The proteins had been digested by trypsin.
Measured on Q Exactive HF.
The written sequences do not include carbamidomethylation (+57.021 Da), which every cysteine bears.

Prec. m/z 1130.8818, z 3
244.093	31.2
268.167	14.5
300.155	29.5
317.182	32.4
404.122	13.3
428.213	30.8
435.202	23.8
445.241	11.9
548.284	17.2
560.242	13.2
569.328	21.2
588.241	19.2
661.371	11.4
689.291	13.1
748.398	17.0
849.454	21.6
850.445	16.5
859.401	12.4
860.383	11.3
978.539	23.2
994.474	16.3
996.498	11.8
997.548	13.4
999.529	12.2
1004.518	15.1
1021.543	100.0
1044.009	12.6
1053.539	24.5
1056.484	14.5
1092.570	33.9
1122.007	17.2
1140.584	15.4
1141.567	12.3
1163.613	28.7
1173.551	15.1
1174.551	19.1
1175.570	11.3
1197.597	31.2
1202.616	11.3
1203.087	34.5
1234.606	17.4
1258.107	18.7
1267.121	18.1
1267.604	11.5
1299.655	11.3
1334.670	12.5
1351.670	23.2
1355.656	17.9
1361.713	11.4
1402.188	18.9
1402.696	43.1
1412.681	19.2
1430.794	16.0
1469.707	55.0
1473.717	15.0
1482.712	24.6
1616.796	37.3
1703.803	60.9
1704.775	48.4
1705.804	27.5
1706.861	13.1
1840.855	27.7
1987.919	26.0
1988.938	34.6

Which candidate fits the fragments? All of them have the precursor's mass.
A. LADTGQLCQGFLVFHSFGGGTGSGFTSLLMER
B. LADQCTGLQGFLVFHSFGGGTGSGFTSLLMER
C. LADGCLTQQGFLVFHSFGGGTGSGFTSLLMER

Answer: B (LADQCTGLQGFLVFHSFGGGTGSGFTSLLMER).

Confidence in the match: 99%
Assignments: 244.093 -> internal-DQ, 300.155 -> b3+, 404.122 -> internal-DQC, 428.213 -> b4+, 435.202 -> y3+, 548.284 -> y4+, 588.241 -> b5+, 661.371 -> y5+, 689.291 -> b6+, 748.398 -> y6+, 849.454 -> y7+, 859.401 -> b8+, 994.474 -> y19++, 1044.009 -> y20++, 1053.539 -> y9+, 1140.584 -> y10+, 1173.551 -> b11-H2O+, 1174.551 -> b11-H2O+ M+1, 1197.597 -> y11+, 1258.107 -> y24-NH3++, 1351.670 -> y26++, 1355.656 -> y13+, 1402.188 -> y27++, 1402.696 -> y27++ M+1, 1412.681 -> y14+, 1469.707 -> y15+, 1473.717 -> y28-NH3++, 1616.796 -> y16+, 1703.803 -> y17+, 1840.855 -> y18+, 1987.919 -> y19+, 1988.938 -> y19+ M+1